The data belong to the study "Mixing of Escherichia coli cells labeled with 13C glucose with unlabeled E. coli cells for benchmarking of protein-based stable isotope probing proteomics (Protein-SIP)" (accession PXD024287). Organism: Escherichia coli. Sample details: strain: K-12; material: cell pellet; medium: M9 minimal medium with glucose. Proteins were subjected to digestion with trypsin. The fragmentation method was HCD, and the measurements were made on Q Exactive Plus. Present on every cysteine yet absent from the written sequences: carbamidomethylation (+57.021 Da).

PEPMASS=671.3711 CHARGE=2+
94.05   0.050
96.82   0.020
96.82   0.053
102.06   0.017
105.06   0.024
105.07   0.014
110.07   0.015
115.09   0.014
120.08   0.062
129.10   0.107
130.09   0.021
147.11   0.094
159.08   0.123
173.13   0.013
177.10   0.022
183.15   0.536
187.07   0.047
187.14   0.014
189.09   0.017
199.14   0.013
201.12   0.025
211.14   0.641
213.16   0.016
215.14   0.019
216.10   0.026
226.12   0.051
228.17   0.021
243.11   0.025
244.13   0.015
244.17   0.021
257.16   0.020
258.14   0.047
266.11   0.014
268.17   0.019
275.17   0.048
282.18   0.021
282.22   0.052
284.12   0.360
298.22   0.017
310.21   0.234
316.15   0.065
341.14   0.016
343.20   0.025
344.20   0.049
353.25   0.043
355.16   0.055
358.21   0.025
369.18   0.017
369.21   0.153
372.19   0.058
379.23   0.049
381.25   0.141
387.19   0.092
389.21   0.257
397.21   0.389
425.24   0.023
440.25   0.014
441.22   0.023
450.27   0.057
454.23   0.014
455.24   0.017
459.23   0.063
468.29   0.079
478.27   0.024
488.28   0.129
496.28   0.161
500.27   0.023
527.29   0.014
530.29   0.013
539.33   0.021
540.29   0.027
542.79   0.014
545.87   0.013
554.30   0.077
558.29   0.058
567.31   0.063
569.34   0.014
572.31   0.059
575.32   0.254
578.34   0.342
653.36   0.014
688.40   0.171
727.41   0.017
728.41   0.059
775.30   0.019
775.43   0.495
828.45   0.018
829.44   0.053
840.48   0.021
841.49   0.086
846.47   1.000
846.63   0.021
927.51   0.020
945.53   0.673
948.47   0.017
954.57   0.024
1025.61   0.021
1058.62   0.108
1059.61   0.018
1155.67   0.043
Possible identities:
1) DAPLVASLSVNQK (very high)
Modified residues: none
Chemical formula: C58H100N16O20
Share of listed intensity explained: 79%
Bonds covered: 11 of 12
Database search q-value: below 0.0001
Taxon: Escherichia coli
Measured neutral mass: 1340.728 Da
Order not shown by the fragments: D1-A2
Fragment matches: y1-H2O+ = 129.10 | y1-NH3+ = 130.09 | y1+ = 147.11 | a2+ = 159.08 | int. SL-CO = 173.13 | int. PL-CO = 183.15 | b2+ = 187.07 | int. SL = 201.12 | int. PL = 211.14 | int. LV = 213.16 | int. NQ = 243.11 | y2-H2O+ = 257.16 | y2-NH3+ = 258.14 | b3-H2O+ = 266.11 | y2+ = 275.17 | int. APL = 282.18 | b3+ = 284.12 | int. PLV = 310.21 | a4+ = 369.21 | y3-NH3+ = 372.19 | int. APLV = 381.25 | y3+ = 389.21 | b4+ = 397.21 | b5-H2O+ = 478.27 | y4+ = 488.28 | b5+ = 496.28 | y5-NH3+ = 558.29 | b6+ = 567.31 | y11-H2O++ = 569.34 | y5+ = 575.32 | y11++ = 578.34 | y6+ = 688.40 | y7+ = 775.43 | y8-H2O+ = 828.45 | y8-NH3+ = 829.44 | y8+ = 846.47 | y9+ = 945.53 | y10+ = 1058.62 | y11+ = 1155.67
Probable second peptide in the scan: SDIALIQIQNPK/2 at m/z 670.38, with y2+ = 244.17 | b3+ = 316.15 | y3+ = 358.21 | b4+ = 387.19 | b5+ = 500.27 | y6+ = 727.41